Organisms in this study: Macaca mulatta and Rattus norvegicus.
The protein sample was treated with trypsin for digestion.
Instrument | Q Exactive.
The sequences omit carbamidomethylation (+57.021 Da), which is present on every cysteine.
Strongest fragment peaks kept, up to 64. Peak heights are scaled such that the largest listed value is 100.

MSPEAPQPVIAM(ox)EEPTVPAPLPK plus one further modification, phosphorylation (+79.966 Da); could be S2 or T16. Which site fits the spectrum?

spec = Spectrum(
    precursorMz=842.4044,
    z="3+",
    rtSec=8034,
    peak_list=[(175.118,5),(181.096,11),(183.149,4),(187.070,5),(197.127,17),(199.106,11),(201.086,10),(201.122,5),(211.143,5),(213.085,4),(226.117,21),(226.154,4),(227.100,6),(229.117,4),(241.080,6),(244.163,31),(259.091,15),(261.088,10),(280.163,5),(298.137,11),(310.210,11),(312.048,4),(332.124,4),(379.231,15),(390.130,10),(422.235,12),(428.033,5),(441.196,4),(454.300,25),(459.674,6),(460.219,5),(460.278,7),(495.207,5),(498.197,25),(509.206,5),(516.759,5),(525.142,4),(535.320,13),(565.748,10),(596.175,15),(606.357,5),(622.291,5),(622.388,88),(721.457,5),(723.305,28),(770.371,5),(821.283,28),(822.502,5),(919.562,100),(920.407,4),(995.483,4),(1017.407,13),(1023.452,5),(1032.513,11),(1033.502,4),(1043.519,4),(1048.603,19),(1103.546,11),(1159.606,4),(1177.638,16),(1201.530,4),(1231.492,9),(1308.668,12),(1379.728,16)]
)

S2 accounts for b7+ at 821.283, y9+ at 919.562 and y10+ at 1048.603, which T16 cannot do. The position is S2, as in MS(ph)PEAPQPVIAM(ox)EEPTVPAPLPK.

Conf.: 0.99
Fragment annotation: y9+ 919.562; y6+ 622.388; y2+ 244.163; b7+ 821.283; b7-H3PO4+ 723.305; b5-H3PO4+ 498.197; y4+ 454.300; int(PQ) 226.117; y10+ 1048.603; int(PV) 197.127; y11+ 1177.638; int(EE) 259.091; int(PAPL) 379.231; b5+ 596.175; int(PQPVI) 535.320; b9+ 1017.407; int(PQPV) 422.235; int(PT-H2O) 181.096; int(PEA) 298.137; b11-H3PO4+ 1103.546; int(PVI) 310.210; b10-H3PO4+ 1032.513; int(PT) 199.106; int(EA) 201.086; y9++ 460.278; int(PE) 227.100; int(EE-H2O) 241.080; int(PQPVIA) 606.357; y7+ 721.457; y8+ 822.502; int(PL) 211.143; int(TV) 201.122; b11+ 1201.530; y2-H2O+ 226.154; int(PL-CO) 183.149; b4+ 525.142